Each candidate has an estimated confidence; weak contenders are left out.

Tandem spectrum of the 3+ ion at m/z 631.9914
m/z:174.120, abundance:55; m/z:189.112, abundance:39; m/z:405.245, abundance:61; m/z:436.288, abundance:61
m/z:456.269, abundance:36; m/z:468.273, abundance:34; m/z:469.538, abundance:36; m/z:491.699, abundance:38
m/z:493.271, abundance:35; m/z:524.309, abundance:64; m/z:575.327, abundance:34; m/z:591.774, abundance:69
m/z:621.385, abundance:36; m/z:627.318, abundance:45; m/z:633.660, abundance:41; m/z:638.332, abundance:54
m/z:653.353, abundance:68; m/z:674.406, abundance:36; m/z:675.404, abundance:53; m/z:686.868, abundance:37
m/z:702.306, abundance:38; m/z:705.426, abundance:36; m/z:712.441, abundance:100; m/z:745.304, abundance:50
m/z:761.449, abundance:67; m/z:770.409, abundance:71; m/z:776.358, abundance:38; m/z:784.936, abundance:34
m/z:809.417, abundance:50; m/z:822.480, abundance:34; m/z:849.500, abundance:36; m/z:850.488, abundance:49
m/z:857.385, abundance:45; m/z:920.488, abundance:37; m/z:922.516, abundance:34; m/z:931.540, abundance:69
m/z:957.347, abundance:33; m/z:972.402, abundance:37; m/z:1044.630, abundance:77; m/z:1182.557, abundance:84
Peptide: YLKPPIPLDLMMC(+57.02)FR [more likely than not]
Observed mass: 1892.952 Da
Peaks accounted for: [(405.245, "b3"), (436.288, "int. LKPP"), (591.774, "y9(2+)"), (712.441, "b6"), (809.417, "y13(2+)"), (857.385, "y6"), (972.402, "y7"), (1182.557, "y9")]

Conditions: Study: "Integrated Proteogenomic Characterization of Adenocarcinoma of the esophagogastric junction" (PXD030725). Sampled organism(s): Homo sapiens. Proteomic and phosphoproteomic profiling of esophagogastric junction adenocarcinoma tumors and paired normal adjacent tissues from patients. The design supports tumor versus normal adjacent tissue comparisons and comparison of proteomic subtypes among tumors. Conditions of this sample: material: esophagogastric junction tissue. The protease used was trypsin. Run on autoflex.